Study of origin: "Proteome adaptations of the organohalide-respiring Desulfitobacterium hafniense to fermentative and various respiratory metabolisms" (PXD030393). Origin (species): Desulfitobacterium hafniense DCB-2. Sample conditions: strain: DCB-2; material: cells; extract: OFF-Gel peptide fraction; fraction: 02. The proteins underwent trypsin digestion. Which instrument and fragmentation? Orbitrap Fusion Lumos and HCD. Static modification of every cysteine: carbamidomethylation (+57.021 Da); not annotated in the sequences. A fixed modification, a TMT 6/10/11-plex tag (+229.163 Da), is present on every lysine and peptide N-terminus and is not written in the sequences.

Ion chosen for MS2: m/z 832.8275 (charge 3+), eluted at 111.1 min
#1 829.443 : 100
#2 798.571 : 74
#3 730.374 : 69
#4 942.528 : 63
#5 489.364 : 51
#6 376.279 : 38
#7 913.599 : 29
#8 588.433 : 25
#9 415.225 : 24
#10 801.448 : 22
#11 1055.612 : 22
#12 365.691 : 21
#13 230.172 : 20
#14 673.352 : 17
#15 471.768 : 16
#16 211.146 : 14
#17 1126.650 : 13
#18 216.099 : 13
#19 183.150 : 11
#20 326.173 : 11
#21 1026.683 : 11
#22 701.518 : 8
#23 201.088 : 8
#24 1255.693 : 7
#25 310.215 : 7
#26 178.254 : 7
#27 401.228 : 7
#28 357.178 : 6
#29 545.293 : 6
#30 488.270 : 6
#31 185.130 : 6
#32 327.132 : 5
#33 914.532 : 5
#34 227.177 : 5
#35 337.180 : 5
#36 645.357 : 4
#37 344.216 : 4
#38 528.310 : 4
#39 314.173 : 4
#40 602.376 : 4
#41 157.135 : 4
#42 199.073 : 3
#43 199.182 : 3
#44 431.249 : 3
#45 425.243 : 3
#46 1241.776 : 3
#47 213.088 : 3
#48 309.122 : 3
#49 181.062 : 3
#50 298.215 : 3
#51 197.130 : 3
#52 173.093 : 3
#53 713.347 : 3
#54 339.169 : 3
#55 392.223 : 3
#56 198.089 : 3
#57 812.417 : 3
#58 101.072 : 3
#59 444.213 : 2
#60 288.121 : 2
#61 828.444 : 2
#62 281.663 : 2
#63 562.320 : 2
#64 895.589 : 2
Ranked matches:
#1 NSGGQGVILAESQIDPLVLK - 0.99
Molecular formula: C105[13C]8H192N26[15N]2O34
Precursor error: +9.7 ppm
Bonds covered: 18 of 19
Source protein: Single-stranded-DNA-specific exonuclease RecJ (Dhaf_3611, B8FQU1)
Protein positions: 668-687
Taxon: Desulfitobacterium hafniense
Observed mass: 2495.461 Da
Stretches of unproven order: S12-Q13
Peak labels: 829.44 is b7, 798.57 is y5, 730.37 is b6, 942.53 is b8, 489.36 is y2, 376.28 is y1, 913.60 is y6, 588.43 is y3, 801.45 is a7, 1055.61 is b9, 230.17 is intact tag, 673.35 is b5, 211.15 is int(PL), 1126.65 is b10, 216.10 is int(SQ), 183.15 is int(PL-CO), 326.17 is int(IDP), 1026.68 is y7, 701.52 is y4, 201.09 is int(AE), 1255.69 is b11, 310.22 is int(PLV), 357.18 is int(QID), 545.29 is b4, 488.27 is b3, 185.13 is int(LA), 914.53 is a8, 227.18 is int(IL), 645.36 is a5, 344.22 is b1, 314.17 is int(LAE), 157.14 is int(LA-CO), 199.18 is int(IL-CO), 431.25 is b2, 425.24 is int(DPLV), 1241.78 is y9, 213.09 is int(DP), 298.22 is int(ILA), 173.09 is int(AE-CO), 713.35 is b6-NH3, 198.09 is int(SQ-H2O), 812.42 is b7-NH3, 101.07 is immonium Q, 444.21 is int(SQID), 288.12 is int(AES), 895.59 is y6-H2O